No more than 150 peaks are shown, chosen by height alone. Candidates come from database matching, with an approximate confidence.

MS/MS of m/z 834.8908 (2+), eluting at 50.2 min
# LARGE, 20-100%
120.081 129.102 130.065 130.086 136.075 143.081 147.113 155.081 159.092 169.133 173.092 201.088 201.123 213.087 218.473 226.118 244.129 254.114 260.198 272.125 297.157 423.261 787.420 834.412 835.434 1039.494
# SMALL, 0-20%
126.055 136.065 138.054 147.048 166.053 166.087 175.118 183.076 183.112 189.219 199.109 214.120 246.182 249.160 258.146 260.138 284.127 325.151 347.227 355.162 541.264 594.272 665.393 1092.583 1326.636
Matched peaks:
- y1 +K, 147.113
- y2 +L, 260.198
- y3 +Y, 423.261
- y5 +EL, 665.393
- y9, 1039.494
- y11 +TW, 1326.636
- b2 +EA, 201.088
- b3 +A, 272.125
- y1-H2O, 129.102
- y1-NH3, 130.086
- b2-H2O, 183.076
- b3-H2O, 254.114
- b4-H2O, 325.151
- a2, 173.092
- a3, 244.129
- int AA, 143.081
- int AAA, 214.120
- immonium Y, 136.075
- immonium W, 159.092
Candidates:
  EAAATWGDSDELYLK, probability 0.99
Error: -0.5 ppm
Intensity explained: 52%
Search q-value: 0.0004

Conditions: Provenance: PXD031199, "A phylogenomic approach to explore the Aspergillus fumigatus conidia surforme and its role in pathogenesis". The digestion used trypsin. The experiment used Q Exactive HF as its mass spectrometer.